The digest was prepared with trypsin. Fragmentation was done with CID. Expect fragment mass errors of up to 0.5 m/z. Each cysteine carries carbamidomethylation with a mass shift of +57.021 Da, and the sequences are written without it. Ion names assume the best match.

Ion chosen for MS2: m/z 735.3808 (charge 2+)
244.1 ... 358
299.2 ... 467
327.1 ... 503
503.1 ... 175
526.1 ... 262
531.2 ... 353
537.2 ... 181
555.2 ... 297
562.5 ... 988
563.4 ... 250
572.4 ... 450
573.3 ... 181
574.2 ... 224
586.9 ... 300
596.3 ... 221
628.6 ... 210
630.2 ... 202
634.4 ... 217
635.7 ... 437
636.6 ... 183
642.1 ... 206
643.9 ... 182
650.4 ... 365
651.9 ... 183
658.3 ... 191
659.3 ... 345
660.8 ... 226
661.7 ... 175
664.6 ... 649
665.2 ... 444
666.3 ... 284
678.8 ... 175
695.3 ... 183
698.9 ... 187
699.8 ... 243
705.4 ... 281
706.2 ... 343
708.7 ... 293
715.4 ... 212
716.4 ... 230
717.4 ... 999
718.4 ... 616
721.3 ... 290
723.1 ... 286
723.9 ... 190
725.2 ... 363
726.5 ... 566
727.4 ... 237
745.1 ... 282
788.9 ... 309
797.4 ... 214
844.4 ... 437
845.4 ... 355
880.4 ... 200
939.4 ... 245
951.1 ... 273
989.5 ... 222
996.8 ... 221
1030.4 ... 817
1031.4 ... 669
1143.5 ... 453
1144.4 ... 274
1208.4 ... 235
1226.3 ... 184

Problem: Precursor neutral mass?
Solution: M = (m/z − 1.00728) × 2 = 1468.747 Da.

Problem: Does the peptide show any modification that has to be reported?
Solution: No, nothing to report.

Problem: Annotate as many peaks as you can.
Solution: 244.1 y2 | 531.2 y5 | 630.2 y6 | 844.4 y8 | 1030.4 y10 | 1143.5 y11 | 572.4 y11^2+ | 327.1 b2 | 725.2 b6 | 939.4 b8 | 299.2 a2 | 726.5 p-H2O^2+ | 1031.4 y10 isotope | 1144.4 y11 isotope

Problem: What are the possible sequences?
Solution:
#1 YYIGEVDVSTVPK (confidence 99%)

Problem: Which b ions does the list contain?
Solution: b2, b6 and b8.

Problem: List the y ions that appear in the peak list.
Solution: y2, y5, y6, y8, y10 and y11.